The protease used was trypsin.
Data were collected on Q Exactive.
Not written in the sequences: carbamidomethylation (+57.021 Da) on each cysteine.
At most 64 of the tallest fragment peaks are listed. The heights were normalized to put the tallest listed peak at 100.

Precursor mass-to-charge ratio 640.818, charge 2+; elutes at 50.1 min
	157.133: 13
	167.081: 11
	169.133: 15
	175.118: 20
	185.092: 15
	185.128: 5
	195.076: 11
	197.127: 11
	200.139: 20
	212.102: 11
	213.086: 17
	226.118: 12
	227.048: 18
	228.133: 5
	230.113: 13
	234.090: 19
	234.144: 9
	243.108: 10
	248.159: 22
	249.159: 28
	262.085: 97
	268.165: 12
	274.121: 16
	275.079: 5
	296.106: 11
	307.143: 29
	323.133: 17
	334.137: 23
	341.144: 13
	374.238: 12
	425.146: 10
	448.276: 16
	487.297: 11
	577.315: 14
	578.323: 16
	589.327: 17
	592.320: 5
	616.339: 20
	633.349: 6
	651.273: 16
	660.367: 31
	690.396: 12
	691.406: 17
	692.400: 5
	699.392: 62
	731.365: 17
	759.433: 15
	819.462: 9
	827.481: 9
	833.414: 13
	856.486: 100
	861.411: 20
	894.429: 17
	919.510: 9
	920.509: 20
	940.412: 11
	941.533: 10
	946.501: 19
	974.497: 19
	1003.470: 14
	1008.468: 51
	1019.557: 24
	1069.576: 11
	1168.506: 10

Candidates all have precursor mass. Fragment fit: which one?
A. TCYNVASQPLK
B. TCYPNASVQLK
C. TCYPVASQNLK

Choice C (TCYPVASQNLK).

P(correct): 99%
Peaks accounted for:
234.090 → a2
262.085 → b2
268.165 → internal PVA
374.238 → y3
425.146 → b3
589.327 → y5
660.367 → y6
759.433 → y7
856.486 → y8
1019.557 → y9